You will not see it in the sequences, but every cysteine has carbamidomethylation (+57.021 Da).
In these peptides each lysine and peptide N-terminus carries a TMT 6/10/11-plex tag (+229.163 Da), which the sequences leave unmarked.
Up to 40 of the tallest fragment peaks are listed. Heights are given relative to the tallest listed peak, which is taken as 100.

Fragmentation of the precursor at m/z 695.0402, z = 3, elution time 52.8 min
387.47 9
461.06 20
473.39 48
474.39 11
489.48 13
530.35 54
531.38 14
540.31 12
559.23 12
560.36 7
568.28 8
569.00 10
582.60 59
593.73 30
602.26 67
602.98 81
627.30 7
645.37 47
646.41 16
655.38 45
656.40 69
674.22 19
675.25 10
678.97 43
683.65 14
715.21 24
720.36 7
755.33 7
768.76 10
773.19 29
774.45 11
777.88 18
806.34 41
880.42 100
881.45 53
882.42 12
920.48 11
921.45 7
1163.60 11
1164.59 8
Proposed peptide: PNVDPQPWFQDGPK (almost certain)
Formula: C91[13C]8H145N21[15N]2O26
Calculated monoisotopic mass: 2082.0940 Da
Precursor error: +2.3 ppm
Share of listed intensity explained: 63%
Bonds covered: 9 of 13
Species: Homo sapiens
Peak assignments:
mz,ion
473.39,y2
530.35,y3
645.37,y4
387.47,y5²⁺
920.48,y6
602.26,y8²⁺
715.21,y10²⁺
540.31,b3
655.38,b4
880.42,b6
489.48,b7²⁺
1163.60,b8
582.60,b8²⁺
720.36,b10²⁺
777.88,b11²⁺
806.34,b12²⁺
755.33,y5-H2O
474.39,y2 iso1
531.38,y3 iso1
646.41,y4 iso1
881.45,b6 iso1
921.45,y6 iso1
1164.59,b8 iso1

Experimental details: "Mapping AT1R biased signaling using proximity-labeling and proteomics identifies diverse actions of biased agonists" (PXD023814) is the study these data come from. The material is from Homo sapiens. Digested with trypsin. These are CID spectra. Fragment masses are of low resolution, good to about 0.5 m/z.